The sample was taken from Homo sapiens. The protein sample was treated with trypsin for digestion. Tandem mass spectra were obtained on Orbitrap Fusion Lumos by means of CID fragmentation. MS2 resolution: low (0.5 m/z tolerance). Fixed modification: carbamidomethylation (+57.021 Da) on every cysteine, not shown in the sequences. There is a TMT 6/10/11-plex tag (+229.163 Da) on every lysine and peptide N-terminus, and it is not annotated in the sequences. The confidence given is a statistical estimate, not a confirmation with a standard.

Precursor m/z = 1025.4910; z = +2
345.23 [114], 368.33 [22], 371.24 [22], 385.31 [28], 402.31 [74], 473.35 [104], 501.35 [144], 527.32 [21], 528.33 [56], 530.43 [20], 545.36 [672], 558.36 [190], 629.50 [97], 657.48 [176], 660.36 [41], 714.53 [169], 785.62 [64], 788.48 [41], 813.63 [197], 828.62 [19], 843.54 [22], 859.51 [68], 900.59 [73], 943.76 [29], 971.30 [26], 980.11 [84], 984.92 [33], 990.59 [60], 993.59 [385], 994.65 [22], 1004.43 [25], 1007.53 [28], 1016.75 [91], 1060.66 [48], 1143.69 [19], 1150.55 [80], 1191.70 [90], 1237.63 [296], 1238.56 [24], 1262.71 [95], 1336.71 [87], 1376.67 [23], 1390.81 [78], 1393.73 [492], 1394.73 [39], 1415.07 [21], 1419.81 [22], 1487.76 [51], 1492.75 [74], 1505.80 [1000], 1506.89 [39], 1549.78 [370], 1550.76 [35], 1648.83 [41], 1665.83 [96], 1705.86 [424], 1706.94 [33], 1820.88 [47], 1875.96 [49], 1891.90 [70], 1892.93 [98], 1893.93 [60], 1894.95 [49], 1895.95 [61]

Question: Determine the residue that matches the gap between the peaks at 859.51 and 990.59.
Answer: The peaks are 131.08 apart, matching methionine (M) with residue mass 131.04.

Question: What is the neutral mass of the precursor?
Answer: Subtract 1.00728 from the m/z and multiply the result by 2: 2048.967 Da.

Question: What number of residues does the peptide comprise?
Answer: Residues: 17.

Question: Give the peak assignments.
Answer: {"y3": 385.31, "y4": 545.36, "y5": 660.36, "y6": 788.48, "y7": 859.51, "y8": 990.59, "y9": 1150.55, "y10": 1237.63, "y11": 1336.71, "y12": 1393.73, "y13": 1492.75, "y14": 1549.78, "y16": 1705.86, "b1": 345.23, "b2": 402.31, "b3": 501.35, "b4": 558.36, "b5": 657.48, "b6": 714.53, "b7": 813.63, "b8": 900.59, "b9": 1060.66, "b10": 1191.70, "b11": 1262.71, "b12": 1390.81, "b13": 1505.80, "b14": 1665.83, "b16": 1875.96, "y3-NH3": 368.33, "y4-H2O": 527.32, "y4-NH3": 528.33, "y12-NH3": 1376.67, "b13-H2O": 1487.76, "a3": 473.35, "a4": 530.43, "a5": 629.50, "a7": 785.62, "p-H2O++": 1016.75, "y10 isotope": 1238.56, "y12 isotope": 1394.73, "b13 isotope": 1506.89, "y14 isotope": 1550.76, "y16 isotope": 1706.94}

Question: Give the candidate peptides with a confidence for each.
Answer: DGVGVGVSCMAQDCPLR (very strong)

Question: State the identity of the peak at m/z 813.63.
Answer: m/z 813.63: b7, the first 7 residues (DGVGVGV), charge 1+.